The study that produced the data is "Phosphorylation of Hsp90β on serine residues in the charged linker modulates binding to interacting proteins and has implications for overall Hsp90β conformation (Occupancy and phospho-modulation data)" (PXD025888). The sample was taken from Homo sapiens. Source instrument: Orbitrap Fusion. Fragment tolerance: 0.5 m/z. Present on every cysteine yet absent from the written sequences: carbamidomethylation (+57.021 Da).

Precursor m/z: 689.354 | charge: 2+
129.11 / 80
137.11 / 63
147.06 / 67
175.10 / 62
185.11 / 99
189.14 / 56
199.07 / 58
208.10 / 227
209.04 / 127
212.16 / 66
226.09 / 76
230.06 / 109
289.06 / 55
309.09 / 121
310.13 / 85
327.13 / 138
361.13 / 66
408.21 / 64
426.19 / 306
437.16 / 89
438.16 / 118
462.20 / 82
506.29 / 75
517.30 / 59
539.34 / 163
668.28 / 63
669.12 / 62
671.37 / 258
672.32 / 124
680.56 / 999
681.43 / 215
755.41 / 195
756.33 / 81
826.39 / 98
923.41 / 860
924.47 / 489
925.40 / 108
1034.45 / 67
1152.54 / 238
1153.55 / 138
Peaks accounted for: 185.11 (y(1)) | 426.19 (y(4)) | 539.34 (y(5)) | 668.28 (y(6)) | 755.41 (y(7)) | 826.39 (y(8)) | 923.41 (y(9)) | 462.20 (y(9)²⁺) | 1152.54 (y(11)) | 226.09 (b(2)) | 327.13 (b(3)) | 408.21 (y(4)-H2O) | 1034.45 (y(10)-NH3) | 517.30 (y(10)-H2O²⁺) | 208.10 (b(2)-H2O) | 309.09 (b(3)-H2O) | 437.16 (b(4)-H2O) | 438.16 (b(4)-NH3) | 680.56 (prec-H2O²⁺) | 756.33 (y(7) M+1) | 924.47 (y(9) M+1) | 1153.55 (y(11) M+1)
Proposed peptides:
1) QPTQPASELPSGR[Label:13C(6)15N(4)] [0.99]
PTMs: a heavy SILAC label on R13 | Protein's organism: Homo sapiens | Precursor neutral mass: 1376.693 Da | Order taken from the database: Q1-P2, P10-G12